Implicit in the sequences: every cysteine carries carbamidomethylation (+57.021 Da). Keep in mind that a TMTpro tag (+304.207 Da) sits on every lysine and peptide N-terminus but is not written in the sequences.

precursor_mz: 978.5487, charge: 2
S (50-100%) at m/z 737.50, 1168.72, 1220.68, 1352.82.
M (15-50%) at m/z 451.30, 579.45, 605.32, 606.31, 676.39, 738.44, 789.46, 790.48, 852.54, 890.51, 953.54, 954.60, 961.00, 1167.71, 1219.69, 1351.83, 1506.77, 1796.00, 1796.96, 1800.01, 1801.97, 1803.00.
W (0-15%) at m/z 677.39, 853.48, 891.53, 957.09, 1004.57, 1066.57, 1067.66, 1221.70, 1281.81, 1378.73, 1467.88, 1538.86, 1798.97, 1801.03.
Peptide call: NADAITLTDGTGAK - secure, 99%
Mods: only the fixed ones
Monoisotopic mass: 1955.0821 Da
Error: +0.4 ppm
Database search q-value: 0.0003
Species: Streptomyces formicae
Neutral mass: 1955.083 Da
Order taken from the database: N1-D3, G10-T11, G12-A13
Peaks accounted for:
451.30	y1
579.45	y3
737.50	y5
852.54	y6
953.54	y7
1066.57	y8
1167.71	y9
1351.83	y11
605.32	b3
676.39	b4
789.46	b5
890.51	b6
1219.69	b9
606.31	b3 isotope
738.44	y5 isotope

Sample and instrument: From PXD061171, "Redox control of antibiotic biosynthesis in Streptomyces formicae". The sample was sourced from Streptomyces formicae. The sample: material: whole-cell biomass; medium: SFM agar; time: 5 days growth. Digestion enzyme: trypsin. Which instrument and fragmentation? Orbitrap Eclipse and CID. MS2 resolution: low (0.5 m/z tolerance).